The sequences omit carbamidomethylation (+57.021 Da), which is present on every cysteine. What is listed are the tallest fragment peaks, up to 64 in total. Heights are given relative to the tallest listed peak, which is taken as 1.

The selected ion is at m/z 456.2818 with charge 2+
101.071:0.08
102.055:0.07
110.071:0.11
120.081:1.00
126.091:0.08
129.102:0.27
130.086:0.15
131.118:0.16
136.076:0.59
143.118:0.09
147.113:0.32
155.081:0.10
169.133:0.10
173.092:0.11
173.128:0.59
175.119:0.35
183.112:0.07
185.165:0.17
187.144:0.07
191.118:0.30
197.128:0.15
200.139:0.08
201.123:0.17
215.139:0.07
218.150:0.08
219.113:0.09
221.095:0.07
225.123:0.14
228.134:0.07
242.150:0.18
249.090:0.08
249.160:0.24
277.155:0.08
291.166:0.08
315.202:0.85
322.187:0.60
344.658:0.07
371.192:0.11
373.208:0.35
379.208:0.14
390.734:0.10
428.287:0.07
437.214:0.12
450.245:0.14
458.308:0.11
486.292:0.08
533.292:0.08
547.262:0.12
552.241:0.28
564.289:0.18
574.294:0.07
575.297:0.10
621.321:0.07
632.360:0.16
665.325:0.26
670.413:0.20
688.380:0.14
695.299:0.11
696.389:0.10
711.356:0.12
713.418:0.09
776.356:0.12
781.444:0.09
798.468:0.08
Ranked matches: {"IQELIPAK": "secure, 99%"}
Elemental formula: C42H74N10O12 | Calculated monoisotopic mass: 910.5488 Da | Error: +0.3 ppm | Explained intensity: 27% | Bond coverage: 7 of 7 | Precursor neutral mass: 910.549 Da
Ions assigned:
101.071  immonium Q
102.055  immonium E
129.102  y1-H2O
130.086  y1-NH3
147.113  y1
200.139  y2-H2O
201.123  y2-NH3
218.150  y2
225.123  b2-NH3
242.150  b2
315.202  y3
371.192  b3
390.734  y7-H2O++
428.287  y4
670.413  y6
781.444  y7-NH3
798.468  y7

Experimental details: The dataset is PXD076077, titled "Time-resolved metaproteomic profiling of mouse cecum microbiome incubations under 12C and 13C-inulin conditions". Cecal microbial cells incubated anaerobically at 37 °C in 10-fold diluted Gifu medium with 4 g/l inulin or U-13C-inulin; proteins trypsin-digested; label-free DDA LC-MS/MS on Orbitrap Fusion. Protease for the digest: trypsin. How were the spectra acquired? On Orbitrap Fusion, using HCD.